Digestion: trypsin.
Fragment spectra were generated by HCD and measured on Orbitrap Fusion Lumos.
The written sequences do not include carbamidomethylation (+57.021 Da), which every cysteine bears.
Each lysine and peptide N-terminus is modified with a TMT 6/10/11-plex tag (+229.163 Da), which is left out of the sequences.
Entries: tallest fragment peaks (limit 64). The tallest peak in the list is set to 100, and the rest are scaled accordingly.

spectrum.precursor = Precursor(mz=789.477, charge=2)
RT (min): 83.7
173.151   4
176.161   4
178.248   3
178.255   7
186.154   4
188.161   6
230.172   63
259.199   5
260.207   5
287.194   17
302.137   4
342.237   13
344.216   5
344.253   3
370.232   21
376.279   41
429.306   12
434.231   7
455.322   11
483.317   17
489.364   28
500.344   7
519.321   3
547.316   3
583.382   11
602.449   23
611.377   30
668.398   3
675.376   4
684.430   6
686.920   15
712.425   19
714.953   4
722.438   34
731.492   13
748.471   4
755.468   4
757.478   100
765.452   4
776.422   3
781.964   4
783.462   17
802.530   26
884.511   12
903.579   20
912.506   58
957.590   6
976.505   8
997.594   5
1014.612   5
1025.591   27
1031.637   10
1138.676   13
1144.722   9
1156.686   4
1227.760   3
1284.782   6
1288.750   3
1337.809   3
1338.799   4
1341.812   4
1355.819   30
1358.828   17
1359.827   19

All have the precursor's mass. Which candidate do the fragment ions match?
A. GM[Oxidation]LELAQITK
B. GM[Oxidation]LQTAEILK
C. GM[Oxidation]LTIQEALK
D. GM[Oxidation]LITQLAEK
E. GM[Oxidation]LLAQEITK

B
How many b and y ions does each candidate match? 6 for A, 14 for B, 7 for C, 6 for D and 6 for E.

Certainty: 0.99
Peak identities: 376.28 y1; 489.36 y2; 602.45 y3; 731.49 y4; 802.53 y5; 903.58 y6; 1031.64 y7; 1144.72 y8; 287.19 b1; 434.23 b2; 547.32 b3; 675.38 b4; 776.42 b5; 976.51 b7; 1014.61 y7-NH3; 1227.76 y9-CH4SO; 370.23 b2-CH4SO; 483.32 b3-CH4SO; 611.38 b4-CH4SO; 712.43 b5-CH4SO; 783.46 b6-CH4SO; 912.51 b7-CH4SO; 1025.59 b8-CH4SO; 1138.68 b9-CH4SO; 259.20 a1; 519.32 a3; 757.48 parent-CH4SO++; 302.14 int. TAE; 230.17 whole tag